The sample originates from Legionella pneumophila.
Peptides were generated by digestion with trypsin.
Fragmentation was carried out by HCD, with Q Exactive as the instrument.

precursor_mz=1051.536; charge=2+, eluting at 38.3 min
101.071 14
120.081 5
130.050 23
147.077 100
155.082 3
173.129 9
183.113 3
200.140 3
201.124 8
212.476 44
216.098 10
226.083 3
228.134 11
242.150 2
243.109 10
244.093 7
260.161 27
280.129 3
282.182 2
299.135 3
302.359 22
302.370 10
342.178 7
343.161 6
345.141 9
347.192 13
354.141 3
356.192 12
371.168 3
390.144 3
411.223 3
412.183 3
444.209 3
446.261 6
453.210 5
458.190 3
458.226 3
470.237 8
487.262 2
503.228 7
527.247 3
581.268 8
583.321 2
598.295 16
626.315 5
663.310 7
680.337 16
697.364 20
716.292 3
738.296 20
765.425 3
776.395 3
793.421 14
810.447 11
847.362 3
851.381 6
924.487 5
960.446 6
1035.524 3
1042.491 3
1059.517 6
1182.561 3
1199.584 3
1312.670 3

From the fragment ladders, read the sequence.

Charge 2+ and m/z 1051.536 put the neutral mass of the precursor at 2101.057 Da.

The y ions, taken from the C-terminus, build up from water plus a proton (19.018):
y1 147.077: +128.059 = Q
y2 260.161: +113.084 = L/I
y3 347.192: +87.031 = S
y4 446.261: +99.069 = V
What remains between the final y ion and the whole peptide (MH+)? 1655.80 = an unresolved gap

For the b series, read from the N-terminus and start from a proton (1.007):
b2 228.134: +227.127 = tentatively A + R, or L/I + N, or Q + V, order unknown
b3 356.192: +128.058 = Q
b4 470.237: +114.045 = N
b5 598.295: +128.058 = Q
b6 697.364: +99.069 = V
b7 810.447: +113.083 = L/I
b8 924.487: +114.040 = N
b10 1199.584: +275.097 = tentatively M(+15.99) + Q, order unknown
b11 1312.670: +113.086 = L/I

Across the two ladders, b 1312.670 to the complement of y 446.261: 344.14 = an unresolved gap

Result: <227.127>QNQVLN<275.097>L<344.14>VSLQ, incomplete where a mass is shown. L is written for L/I.

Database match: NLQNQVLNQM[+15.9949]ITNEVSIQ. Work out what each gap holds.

The gap of 227.127 is NL, calculated 227.127.
The gap of 275.097 is QM[+15.9949], calculated 275.094.
The gap of 344.14 is TNE, calculated 344.133.
Total: 2101.047 Da calculated, 2101.057 Da from the precursor.

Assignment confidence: very high, 99%
Fragment matches: 101.071 = imm. Q, 130.050 = y1-NH3, 147.077 = y1, 173.129 = int. SI-CO, 183.113 = int. SI-H2O, 200.140 = a2, 201.124 = int. SI, 216.098 = int. TN, 226.083 = int. NE-H2O, 228.134 = b2, 242.150 = y2-H2O, 243.109 = int. QN, 244.093 = int. NE, 260.161 = y2, 342.178 = int. NQV, 343.161 = int. NEV, 345.141 = int. TNE, 347.192 = y3, 356.192 = b3, 371.168 = int. QNQ, 390.144 = int. NQM[+15.9949], 444.209 = int. TNEV, 446.261 = y4, 453.210 = b4-NH3, 458.226 = int. ITNE, 470.237 = b4, 503.228 = int. LNQM[+15.9949], 581.268 = b5-NH3, 598.295 = b5, 680.337 = b6-NH3, 697.364 = b6, 793.421 = b7-NH3, 810.447 = b7, 924.487 = b8, 1035.524 = b9-NH3, 1182.561 = b10-NH3, 1199.584 = b10, 1312.670 = b11